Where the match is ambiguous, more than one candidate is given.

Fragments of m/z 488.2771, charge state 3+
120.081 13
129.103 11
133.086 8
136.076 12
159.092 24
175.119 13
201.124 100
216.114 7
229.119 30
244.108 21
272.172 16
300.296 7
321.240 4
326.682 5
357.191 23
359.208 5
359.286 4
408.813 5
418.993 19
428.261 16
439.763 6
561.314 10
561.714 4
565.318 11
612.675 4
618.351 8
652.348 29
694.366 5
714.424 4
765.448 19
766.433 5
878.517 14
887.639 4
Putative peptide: DLLGWLLSHGVPR
Match confidence: 0.99
Formula: C68H107N19O17
Calculated mass: 1461.8092 Da
Mass error: +0.2 ppm
Backbone bonds with an ion: 9 of 12
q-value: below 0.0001
From protein: RIKEN cDNA 2410002F23 gene (2410002F23Rik, Q3TE80)
Neutral mass: 1461.809 Da
Peak labels: {"159.092": "W immonium", "175.119": "y1", "201.124": "a2", "216.114": "int(GW-CO)", "229.119": "b2", "244.108": "int(GW)", "272.172": "y2", "326.682": "y6²⁺", "357.191": "int(LGW)", "428.261": "y4", "439.763": "y8²⁺", "561.314": "y10²⁺", "565.318": "y5", "652.348": "y6", "765.448": "y7", "878.517": "y8"}

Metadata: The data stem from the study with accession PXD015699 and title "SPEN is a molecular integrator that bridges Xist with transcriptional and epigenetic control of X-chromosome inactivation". The sample derives from Mus musculus. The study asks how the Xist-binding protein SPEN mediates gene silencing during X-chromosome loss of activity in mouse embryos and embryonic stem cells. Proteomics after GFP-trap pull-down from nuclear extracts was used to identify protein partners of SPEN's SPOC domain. Conditions of this sample: material: nuclear extract; extract: GFP-trap immunoprecipitate. Protease: trypsin. Spectra were recorded on Q Exactive HF-X using HCD fragmentation.